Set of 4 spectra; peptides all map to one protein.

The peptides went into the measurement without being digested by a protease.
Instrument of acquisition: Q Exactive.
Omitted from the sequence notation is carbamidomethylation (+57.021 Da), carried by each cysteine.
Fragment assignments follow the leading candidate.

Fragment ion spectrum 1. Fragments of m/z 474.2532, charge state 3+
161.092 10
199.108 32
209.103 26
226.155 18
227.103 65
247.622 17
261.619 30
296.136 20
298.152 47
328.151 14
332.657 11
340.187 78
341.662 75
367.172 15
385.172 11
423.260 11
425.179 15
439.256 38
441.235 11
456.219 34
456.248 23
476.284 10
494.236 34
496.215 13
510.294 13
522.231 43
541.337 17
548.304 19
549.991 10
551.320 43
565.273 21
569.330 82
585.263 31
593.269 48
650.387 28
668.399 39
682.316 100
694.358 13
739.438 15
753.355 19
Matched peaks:
| m/z | ion |
|---|---|
| 161.092 | y2+ +AA |
| 298.152 | y3+ +H |
| 456.219 | y5+ +SA |
| 585.263 | y6+ +E |
| 682.316 | y7+ +P |
| 341.662 | y7++ |
| 753.355 | y8+ +A |
| 456.248 | b4+ |
| 569.330 | b5+ +I |
| 668.399 | b6+ +V |
| 739.438 | b7+ +A |
| 332.657 | y7-H2O++ |
| 551.320 | b5-H2O+ |
| 650.387 | b6-H2O+ |
| 541.337 | a5+ |
| 199.108 | int(TP) |
| 209.103 | int(AH) |
| 227.103 | int(PE) |
| 296.136 | int(SAH) |
| 328.151 | int(TPE) |
| 340.187 | int(PEI) |
| 367.172 | int(SAHA) |
| 385.172 | int(APES) |
| 425.179 | int(ESAH) |
| 439.256 | int(PEIV) |
| 441.235 | int(TPEI) |
| 510.294 | int(PEIVA) |
| 522.231 | int(PESAH) |
| 593.269 | int(PESAHA) |
Peptide matches:
1) KTPEIVAPESAHAA, 99%

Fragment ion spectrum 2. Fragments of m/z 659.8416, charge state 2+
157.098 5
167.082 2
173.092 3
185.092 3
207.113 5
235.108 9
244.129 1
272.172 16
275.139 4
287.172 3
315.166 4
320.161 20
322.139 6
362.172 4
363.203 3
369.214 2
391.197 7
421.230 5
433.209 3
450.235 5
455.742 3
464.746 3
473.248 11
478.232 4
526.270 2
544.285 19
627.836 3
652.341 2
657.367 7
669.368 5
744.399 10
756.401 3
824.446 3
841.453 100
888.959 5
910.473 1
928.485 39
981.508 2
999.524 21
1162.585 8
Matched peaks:
| m/z | ion |
|---|---|
| 173.092 | y2+ +PG |
| 473.248 | y5+ +GSR |
| 544.285 | y6+ +A |
| 657.367 | y7+ +I |
| 744.399 | y8+ +S |
| 841.453 | y9+ +P |
| 421.230 | y9++ |
| 928.485 | y10+ +S |
| 464.746 | y10++ |
| 999.524 | y11+ +A |
| 1162.585 | y12+ +Y |
| 157.098 | b2+ +GV |
| 320.161 | b3+ +Y |
| 391.197 | b4+ +A |
| 478.232 | b5+ +S |
| 526.270 | y6-H2O+ |
| 910.473 | y10-H2O+ |
| 455.742 | y10-H2O++ |
| 981.508 | y11-H2O+ |
| 363.203 | a4+ |
| 450.235 | a5+ |
| 167.082 | int(SP-H2O) |
| 185.092 | int(SP) |
| 207.113 | int(YA-CO) |
| 235.108 | int(YA) |
| 322.139 | int(YAS) |
| 369.214 | int(PSIA) |
Peptide matches:
1) GVYASPSIAGSRPG, 99%

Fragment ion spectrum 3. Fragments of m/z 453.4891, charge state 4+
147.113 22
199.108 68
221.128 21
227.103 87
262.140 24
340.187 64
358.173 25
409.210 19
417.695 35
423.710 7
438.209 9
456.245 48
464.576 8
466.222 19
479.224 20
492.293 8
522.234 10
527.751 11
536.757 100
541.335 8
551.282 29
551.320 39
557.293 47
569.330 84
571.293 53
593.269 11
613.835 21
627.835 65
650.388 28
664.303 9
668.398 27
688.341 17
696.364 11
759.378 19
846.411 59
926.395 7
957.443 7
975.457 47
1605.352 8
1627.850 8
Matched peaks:
| m/z | ion |
|---|---|
| 147.113 | y1+ +K |
| 262.140 | y2+ +D |
| 409.210 | y3+ +F |
| 551.282 | y5+ +AA |
| 688.341 | y6+ +H |
| 759.378 | y7+ +A |
| 846.411 | y8+ +S |
| 423.710 | y8++ |
| 975.457 | y9+ +E |
| 536.757 | y10++ +P |
| 358.173 | y10+++ |
| 456.245 | b4+ |
| 569.330 | b5+ +I |
| 668.398 | b6+ +V |
| 957.443 | y9-H2O+ |
| 479.224 | y9-H2O++ |
| 527.751 | y10-H2O++ |
| 551.320 | b5-H2O+ |
| 650.388 | b6-H2O+ |
| 541.335 | a5+ |
| 199.108 | int(TP) |
| 227.103 | int(PE) |
| 340.187 | int(PEI) |
| 522.234 | int(PESAH) |
| 593.269 | int(PESAHA) |
Peptide matches:
1) KTPEIVAPESAHAAFDK, 99%

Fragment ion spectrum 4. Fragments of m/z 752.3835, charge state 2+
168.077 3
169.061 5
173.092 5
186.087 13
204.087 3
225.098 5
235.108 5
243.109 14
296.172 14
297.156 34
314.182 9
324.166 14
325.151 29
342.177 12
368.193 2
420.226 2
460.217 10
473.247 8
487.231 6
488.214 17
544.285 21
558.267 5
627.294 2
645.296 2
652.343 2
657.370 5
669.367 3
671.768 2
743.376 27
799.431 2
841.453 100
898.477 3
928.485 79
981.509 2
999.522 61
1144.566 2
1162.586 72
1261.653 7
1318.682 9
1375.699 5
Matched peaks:
| m/z | ion |
|---|---|
| 173.092 | y2+ +PG |
| 473.247 | y5+ +GSR |
| 544.285 | y6+ +A |
| 657.370 | y7+ +I |
| 841.453 | y9+ +PS |
| 928.485 | y10+ +S |
| 999.522 | y11+ +A |
| 1162.586 | y12+ +Y |
| 1261.653 | y13+ +V |
| 1318.682 | y14+ +G |
| 1375.699 | y15+ +G |
| 186.087 | b2+ +QG |
| 243.109 | b3+ +G |
| 342.177 | b4+ +V |
| 981.509 | y11-H2O+ |
| 1144.566 | y12-H2O+ |
| 168.077 | b2-H2O+ |
| 169.061 | b2-NH3+ |
| 225.098 | b3-H2O+ |
| 324.166 | b4-H2O+ |
| 325.151 | b4-NH3+ |
| 487.231 | b5-H2O+ |
| 488.214 | b5-NH3+ |
| 558.267 | b6-H2O+ |
| 645.296 | b7-H2O+ |
| 314.182 | a4+ |
| 743.376 | p-H2O++ |
| 235.108 | int(YA) |
Peptide matches:
1) QGGVYASPSIAGSRPG, 99%

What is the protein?
Sphingosine-1-phosphate lyase 1 (Sgpl1, Q8R0X7, Mus musculus).

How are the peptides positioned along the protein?
KTPEIVAPESAHAA (231-244), KTPEIVAPESAHAAFDK (231-247), QGGVYASPSIAGSRPG (383-398), GVYASPSIAGSRPG (385-398).

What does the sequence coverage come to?
Coverage: 33 of 568 residues, 6%.